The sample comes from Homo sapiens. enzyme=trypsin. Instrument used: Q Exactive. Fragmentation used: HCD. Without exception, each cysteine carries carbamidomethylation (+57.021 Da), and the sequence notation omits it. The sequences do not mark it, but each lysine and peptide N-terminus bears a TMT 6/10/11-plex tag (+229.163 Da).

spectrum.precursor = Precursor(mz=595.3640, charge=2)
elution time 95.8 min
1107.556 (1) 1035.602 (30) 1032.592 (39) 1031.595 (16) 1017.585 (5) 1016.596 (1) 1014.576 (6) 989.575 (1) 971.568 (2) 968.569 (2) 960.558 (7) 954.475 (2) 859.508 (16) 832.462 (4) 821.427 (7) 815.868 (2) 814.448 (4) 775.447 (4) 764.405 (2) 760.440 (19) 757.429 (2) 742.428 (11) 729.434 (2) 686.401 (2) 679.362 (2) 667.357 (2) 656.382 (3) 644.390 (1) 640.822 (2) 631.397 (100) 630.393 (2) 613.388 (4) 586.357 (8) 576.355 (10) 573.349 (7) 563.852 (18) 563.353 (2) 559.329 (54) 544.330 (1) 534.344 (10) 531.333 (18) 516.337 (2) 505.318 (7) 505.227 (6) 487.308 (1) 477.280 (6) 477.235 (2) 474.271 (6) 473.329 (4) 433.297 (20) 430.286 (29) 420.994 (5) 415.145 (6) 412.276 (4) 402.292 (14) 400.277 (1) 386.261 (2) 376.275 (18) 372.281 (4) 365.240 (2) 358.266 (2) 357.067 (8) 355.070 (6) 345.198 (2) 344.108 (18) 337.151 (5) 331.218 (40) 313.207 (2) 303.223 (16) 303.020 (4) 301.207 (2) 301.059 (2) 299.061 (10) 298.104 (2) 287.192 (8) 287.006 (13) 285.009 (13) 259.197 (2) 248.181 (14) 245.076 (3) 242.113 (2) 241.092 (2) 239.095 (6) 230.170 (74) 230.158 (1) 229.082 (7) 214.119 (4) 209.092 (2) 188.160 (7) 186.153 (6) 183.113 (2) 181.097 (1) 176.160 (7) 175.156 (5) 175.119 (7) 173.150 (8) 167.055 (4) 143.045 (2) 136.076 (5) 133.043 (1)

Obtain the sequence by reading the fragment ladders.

The precursor, m/z 595.3640 with charge state 2+, has neutral mass 1188.713 Da.

The y series is read from the C-terminus and starts from water plus a proton (19.018):
y1 376.275: +357.257 = K(+229.16)
y2 433.297: +57.022 = G
y3 534.344: +101.047 = T
y4 631.397: +97.053 = P
y5 760.440: +129.043 = E
y6 859.508: +99.068 = V
Mass difference, last y ion to MH+: 330.21 = T with the terminal +229.16

b ions, from the N-terminus, starting at a proton (1.007):
b1 331.218: +330.211 = T with the terminal +229.16
b2 430.286: +99.068 = V
b3 559.329: +129.043 = E
b4 656.382: +97.053 = P
b5 757.429: +101.047 = T
b6 814.448: +57.019 = G
Interval from the last b ion to the full peptide (MH+ less H2O): 357.26 = K(+229.16)

We match the spectrum to TVEPTGK, calculated mass 1188.712 Da.

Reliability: very strong
Fragment ions: 631.40 (y4); 230.17 (whole tag); 559.33 (b3); 331.22 (b1); 430.29 (b2); 433.30 (y2); 760.44 (y5); 376.28 (y1); 531.33 (a3); 859.51 (y6); 303.22 (a1); 402.29 (a2); 742.43 (y5-H2O); 534.34 (y3); 586.36 (prec-H2O^2); 412.28 (b2-H2O); 613.39 (y4-H2O); 814.45 (b6); 656.38 (b4); 757.43 (b5); 516.34 (y3-H2O); 358.27 (y1-H2O); 729.43 (a5)